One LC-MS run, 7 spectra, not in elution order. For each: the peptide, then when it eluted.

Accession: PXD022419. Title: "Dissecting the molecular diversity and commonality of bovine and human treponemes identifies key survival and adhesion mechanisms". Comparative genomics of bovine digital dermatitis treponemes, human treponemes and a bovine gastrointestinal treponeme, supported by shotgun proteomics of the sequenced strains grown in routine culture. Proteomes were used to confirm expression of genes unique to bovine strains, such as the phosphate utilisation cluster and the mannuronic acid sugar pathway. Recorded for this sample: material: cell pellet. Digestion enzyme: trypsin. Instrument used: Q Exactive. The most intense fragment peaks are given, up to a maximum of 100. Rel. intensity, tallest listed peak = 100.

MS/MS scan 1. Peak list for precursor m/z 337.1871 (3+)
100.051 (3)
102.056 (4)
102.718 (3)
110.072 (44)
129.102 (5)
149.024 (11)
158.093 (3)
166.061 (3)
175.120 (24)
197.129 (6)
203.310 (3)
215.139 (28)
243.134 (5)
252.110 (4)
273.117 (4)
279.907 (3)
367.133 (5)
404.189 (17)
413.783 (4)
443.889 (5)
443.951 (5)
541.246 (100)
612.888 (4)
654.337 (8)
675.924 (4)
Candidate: LELIHNDR - 0.99
Peak assignments: y4 at 541.25, H immonium at 110.07, a2 at 215.14, y1 at 175.12, y3 at 404.19, y5 at 654.34, b2 at 243.13, int. HND at 367.13, int. HN at 252.11, E immonium at 102.06, y2-NH3 at 273.12, y1-NH3 at 158.09
tR = 27.9 min

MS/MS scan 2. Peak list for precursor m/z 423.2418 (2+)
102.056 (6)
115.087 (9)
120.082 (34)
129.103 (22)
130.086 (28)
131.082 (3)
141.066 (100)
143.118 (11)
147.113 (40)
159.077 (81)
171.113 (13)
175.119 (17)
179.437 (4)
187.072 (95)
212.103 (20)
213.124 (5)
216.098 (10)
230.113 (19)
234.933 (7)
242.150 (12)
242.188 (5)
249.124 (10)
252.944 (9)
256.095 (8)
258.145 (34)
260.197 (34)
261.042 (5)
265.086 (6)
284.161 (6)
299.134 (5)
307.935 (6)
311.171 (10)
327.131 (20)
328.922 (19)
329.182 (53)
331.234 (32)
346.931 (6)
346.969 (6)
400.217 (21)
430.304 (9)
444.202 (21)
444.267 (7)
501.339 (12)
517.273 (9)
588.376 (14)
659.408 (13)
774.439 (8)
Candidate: ADASAVAIK - 0.99
Peak assignments: b2 at 187.07, a2 at 159.08, int. ASAV at 329.18, y1 at 147.11, y2 at 260.20, int. SAV at 258.15, y3 at 331.23, y1-NH3 at 130.09, y1-H2O at 129.10, b4-H2O at 327.13, a3 at 230.11, y6 at 588.38, y7 at 659.41, int. AV at 171.11, y5 at 501.34, int. AVA at 242.15, int. AV-CO at 143.12, y4 at 430.30, y8 at 774.44, y2-H2O at 242.19
tR = 24.0 min

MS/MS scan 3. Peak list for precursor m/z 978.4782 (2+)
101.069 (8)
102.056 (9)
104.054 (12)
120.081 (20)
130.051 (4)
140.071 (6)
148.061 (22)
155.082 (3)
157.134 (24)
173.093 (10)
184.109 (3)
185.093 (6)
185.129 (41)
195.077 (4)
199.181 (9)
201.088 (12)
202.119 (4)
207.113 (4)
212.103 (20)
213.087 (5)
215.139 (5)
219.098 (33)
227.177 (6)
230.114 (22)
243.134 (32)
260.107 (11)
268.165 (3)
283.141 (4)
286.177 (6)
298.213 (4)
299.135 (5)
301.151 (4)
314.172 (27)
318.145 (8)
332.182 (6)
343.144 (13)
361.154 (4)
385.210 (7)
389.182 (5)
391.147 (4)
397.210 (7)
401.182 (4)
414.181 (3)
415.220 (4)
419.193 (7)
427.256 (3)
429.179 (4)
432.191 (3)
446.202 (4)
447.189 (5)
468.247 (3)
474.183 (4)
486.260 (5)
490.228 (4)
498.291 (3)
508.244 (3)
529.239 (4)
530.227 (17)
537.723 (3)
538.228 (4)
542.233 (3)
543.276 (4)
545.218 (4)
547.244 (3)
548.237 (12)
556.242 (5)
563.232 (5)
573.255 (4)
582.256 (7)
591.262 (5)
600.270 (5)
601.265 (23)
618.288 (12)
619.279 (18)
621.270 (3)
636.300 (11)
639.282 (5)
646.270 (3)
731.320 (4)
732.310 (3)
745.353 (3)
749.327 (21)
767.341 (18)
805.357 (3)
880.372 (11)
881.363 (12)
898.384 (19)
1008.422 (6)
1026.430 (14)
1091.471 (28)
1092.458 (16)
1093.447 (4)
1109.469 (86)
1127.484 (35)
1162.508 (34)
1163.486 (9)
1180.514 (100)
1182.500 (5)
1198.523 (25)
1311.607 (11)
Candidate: QTSFTAMMQTALEAIIAE - 0.99
Peak assignments: b11-H2O at 1180.51, b10-H2O at 1109.47, int. AL at 185.13, b10 at 1127.48, y2 at 219.10, int. LE at 243.13, y3-H2O at 314.17, b11 at 1198.52, int. AL-CO at 157.13, b2 at 230.11, y1 at 148.06, b7-H2O at 749.33, b2-H2O at 212.10, F immonium at 120.08, b8 at 898.38, b6-NH3 at 619.28, b7 at 767.34, int. MQT-H2O at 343.14, b6-H2O at 618.29, M immonium at 104.05, b5-NH3 at 548.24, y2-H2O at 201.09, b8-NH3 at 881.36, b12 at 1311.61, b6 at 636.30, b8-H2O at 880.37, int. MQ at 260.11, int. TA at 173.09, E immonium at 102.06, int. II-CO at 199.18, int. ALEA at 385.21, y3 at 332.18, b9-H2O at 1008.42, int. II at 227.18, int. TAL at 286.18, b2-NH3 at 213.09, b4-NH3 at 447.19, int. LE-CO at 215.14, b3-H2O at 299.14, int. QTA at 301.15, b4-H2O at 446.20, int. AII at 298.21, int. TALE at 415.22, int. MQT at 361.15, y1-H2O at 130.05, int. QTA-H2O at 283.14, int. MMQ at 391.15, a2 at 202.12, int. MQTA at 432.19, y4-H2O at 427.26, y5-H2O at 498.29, int. TA-H2O at 155.08, int. TAL-H2O at 268.17
tR = 99.1 min

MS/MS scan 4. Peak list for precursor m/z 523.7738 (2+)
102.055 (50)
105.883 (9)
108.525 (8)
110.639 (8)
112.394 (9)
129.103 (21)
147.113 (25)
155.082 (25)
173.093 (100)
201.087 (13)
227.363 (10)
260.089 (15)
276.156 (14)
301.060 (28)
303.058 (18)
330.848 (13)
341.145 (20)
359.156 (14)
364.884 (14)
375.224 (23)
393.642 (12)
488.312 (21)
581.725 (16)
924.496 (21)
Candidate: AEDGSVLVEK - 0.99
Peak assignments: a2 at 173.09, E immonium at 102.06, y1 at 147.11, y3 at 375.22, y4 at 488.31, y1-H2O at 129.10, int. DGS at 260.09, int. DGSV at 359.16, y2 at 276.16, b2 at 201.09
tR = 28.5 min

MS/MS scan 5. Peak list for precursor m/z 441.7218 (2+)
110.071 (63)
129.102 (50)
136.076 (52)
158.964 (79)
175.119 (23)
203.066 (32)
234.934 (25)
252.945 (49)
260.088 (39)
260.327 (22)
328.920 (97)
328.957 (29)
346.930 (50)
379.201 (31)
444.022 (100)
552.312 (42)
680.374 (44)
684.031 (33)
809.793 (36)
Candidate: SDGAYTLR - 0.99
Peak assignments: Y immonium at 136.08, y6 at 680.37, y4 at 552.31, b3 at 260.09, b2 at 203.07, y1 at 175.12
tR = 27.1 min

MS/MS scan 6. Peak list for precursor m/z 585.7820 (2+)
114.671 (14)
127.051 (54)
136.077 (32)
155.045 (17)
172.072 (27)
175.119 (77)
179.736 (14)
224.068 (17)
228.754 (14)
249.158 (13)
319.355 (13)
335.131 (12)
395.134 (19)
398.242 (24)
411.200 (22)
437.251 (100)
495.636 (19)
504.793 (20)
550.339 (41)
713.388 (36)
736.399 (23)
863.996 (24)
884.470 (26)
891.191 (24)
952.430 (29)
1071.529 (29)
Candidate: GNDGNYIYVR - 0.99
Peak assignments: y3 at 437.25, y1 at 175.12, y4 at 550.34, y5 at 713.39, Y immonium at 136.08, b2 at 172.07, y7 at 884.47, b2-NH3 at 155.05
tR = 36.6 min

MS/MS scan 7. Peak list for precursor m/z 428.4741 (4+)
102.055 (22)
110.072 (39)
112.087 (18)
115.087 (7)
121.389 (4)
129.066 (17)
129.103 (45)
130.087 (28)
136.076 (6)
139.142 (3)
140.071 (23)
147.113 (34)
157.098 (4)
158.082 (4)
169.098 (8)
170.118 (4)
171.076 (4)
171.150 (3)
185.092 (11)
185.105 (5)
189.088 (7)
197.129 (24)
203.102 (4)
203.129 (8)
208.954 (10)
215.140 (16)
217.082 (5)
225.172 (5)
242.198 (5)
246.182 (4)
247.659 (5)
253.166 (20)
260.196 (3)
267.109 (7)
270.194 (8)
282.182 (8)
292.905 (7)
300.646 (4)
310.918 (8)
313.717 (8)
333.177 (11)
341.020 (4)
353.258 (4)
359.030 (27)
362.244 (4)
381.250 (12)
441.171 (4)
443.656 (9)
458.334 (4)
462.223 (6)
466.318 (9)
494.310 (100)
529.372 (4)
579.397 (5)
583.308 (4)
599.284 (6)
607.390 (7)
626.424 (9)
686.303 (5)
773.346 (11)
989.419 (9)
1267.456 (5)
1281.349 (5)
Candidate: EIIRLPSESSHEGEK - 0.99
Peak assignments: b4-H2O at 494.31, y1-H2O at 129.10, H immonium at 110.07, y1 at 147.11, y1-NH3 at 130.09, a1 at 102.06, R-NH3 immonium at 112.09, a2 at 215.14, int. PS at 185.09, y7 at 773.35, y3 at 333.18, y9 at 989.42, int. IR at 270.19, int. HE at 267.11, b5-H2O at 607.39, int. SE-CO at 189.09, y5 at 599.28, y4 at 462.22, int. SE at 217.08, b4-H2O^2 at 247.66, int. IR-CO at 242.20, int. PS-CO at 157.10, int. ESSH at 441.17
tR = 32.1 min